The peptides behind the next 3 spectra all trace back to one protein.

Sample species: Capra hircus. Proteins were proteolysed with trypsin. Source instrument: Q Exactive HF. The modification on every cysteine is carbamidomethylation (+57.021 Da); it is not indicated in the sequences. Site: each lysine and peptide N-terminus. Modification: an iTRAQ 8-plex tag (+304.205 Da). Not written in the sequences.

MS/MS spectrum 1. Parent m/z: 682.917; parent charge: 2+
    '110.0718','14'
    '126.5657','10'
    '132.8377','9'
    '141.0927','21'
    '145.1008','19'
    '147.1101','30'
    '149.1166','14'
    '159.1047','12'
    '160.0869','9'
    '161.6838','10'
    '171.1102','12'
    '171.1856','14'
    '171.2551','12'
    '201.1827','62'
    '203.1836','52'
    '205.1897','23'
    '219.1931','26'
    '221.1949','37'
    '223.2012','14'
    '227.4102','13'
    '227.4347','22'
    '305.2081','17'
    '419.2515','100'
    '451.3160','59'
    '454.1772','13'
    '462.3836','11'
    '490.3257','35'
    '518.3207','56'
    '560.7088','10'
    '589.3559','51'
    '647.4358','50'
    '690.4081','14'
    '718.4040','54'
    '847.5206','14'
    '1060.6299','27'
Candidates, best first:
1) NVAEPVK: 0.90
Fragment annotation:
171.1102,int. VA
419.2515,b1
451.3160,y1
490.3257,a2
518.3207,b2
589.3559,b3
647.4358,y3
690.4081,a4
718.4040,b4
847.5206,y5

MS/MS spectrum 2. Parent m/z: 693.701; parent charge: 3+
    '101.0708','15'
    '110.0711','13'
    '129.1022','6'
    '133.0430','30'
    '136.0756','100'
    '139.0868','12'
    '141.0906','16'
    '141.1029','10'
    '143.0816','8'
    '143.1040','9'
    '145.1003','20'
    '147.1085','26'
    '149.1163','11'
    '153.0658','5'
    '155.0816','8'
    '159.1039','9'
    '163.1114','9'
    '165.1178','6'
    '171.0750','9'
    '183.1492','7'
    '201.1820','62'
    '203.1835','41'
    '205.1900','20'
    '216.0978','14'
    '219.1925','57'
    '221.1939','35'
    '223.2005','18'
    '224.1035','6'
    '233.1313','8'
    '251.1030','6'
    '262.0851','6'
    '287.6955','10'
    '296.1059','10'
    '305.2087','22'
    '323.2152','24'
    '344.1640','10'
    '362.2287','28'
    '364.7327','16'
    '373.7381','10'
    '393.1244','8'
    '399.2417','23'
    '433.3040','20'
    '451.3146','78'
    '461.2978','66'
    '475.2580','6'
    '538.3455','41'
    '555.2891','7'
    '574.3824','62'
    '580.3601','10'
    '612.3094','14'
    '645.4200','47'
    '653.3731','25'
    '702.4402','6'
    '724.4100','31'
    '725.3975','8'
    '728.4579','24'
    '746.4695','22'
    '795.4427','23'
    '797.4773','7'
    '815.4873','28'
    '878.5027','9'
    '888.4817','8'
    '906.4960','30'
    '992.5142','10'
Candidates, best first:
1) GVLATCYSQAADSK: 0.99
Fragment annotation:
101.0708,immonium Q
133.0430,immonium C(cam)
136.0756,immonium Y
143.0816,int. AA
216.0978,int. SQ
251.1030,int. YS
262.0851,int. TC
305.2087,whole tag
362.2287,b1
433.3040,a2
451.3146,y1
461.2978,b2
538.3455,y2
574.3824,b3
645.4200,b4
653.3731,y3
724.4100,y4
728.4579,b5-H2O
746.4695,b5
795.4427,y5
878.5027,a6
888.4817,b6-H2O
906.4960,b6
992.5142,y7-H2O

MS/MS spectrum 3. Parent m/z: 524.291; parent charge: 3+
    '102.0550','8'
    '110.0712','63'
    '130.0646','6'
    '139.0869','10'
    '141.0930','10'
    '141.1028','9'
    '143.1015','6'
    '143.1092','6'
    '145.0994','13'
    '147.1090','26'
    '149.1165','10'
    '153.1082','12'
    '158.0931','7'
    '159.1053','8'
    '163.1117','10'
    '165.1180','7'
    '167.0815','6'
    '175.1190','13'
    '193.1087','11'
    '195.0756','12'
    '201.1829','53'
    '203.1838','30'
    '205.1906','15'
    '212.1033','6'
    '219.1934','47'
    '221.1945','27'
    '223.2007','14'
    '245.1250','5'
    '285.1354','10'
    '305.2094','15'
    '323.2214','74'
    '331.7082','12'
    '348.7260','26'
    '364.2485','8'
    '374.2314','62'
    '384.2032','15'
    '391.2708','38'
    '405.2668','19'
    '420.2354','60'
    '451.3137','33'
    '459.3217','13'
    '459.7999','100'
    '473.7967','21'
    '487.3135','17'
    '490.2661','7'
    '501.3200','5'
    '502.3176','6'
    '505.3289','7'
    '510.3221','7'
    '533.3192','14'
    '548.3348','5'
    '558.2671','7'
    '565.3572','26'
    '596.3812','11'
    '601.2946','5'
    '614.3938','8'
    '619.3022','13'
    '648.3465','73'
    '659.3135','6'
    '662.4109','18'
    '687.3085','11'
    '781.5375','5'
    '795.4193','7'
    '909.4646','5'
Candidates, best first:
1) DLDFNPNK: 0.99
Fragment annotation:
305.2094,whole tag
331.7082,y3(2+)
420.2354,b1
451.3137,y1
505.3289,a2
533.3192,b2
548.3348,y2-NH3
565.3572,y2
648.3465,b3
662.4109,y3
795.4193,b4
909.4646,b5

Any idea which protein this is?
EARP and GARP complex-interacting protein 1 (EIPR1, A0A8C2PMK7).

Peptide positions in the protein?
GVLATCYSQAADSK (134-147), DLDFNPNK (289-296), NVAEPVK (316-322).

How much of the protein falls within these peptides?
Coverage by residue: 29 of 443 (7%).